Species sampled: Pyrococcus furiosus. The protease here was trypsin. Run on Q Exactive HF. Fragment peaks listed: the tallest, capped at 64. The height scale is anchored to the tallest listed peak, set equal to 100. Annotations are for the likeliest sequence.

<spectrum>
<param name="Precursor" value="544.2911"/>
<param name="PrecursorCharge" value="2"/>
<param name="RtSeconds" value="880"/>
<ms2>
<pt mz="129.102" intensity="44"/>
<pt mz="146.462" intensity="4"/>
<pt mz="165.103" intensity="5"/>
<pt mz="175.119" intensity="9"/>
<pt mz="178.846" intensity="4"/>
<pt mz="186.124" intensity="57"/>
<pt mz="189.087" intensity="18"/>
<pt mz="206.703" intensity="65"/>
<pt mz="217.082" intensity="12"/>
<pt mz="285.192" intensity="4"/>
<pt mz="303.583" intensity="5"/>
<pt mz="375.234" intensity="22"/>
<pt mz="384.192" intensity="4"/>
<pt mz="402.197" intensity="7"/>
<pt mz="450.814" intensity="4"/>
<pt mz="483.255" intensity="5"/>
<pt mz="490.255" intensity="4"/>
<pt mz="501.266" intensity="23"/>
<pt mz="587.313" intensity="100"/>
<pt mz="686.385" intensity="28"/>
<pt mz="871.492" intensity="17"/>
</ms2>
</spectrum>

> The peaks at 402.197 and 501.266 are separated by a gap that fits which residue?
The separation is 99.069, consistent with valine (V) at residue mass 99.068.

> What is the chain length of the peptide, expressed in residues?
Residues: 10.

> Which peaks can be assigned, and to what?
175.119 y(1), 375.234 y(3), 490.255 y(4), 587.313 y(5), 686.385 y(6), 871.492 y(8), 217.082 b(2), 402.197 b(4), 501.266 b(5), 384.192 b(4)-H2O, 483.255 b(5)-H2O, 189.087 a(2), 186.124 int(GK), 285.192 int(GKV)

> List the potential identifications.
{"SEGKVPDTVR": "99%"}

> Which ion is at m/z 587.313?
m/z 587.313: y(5), the last 5 residues (PDTVR), charge 1+.

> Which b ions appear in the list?
b2, b4 and b5.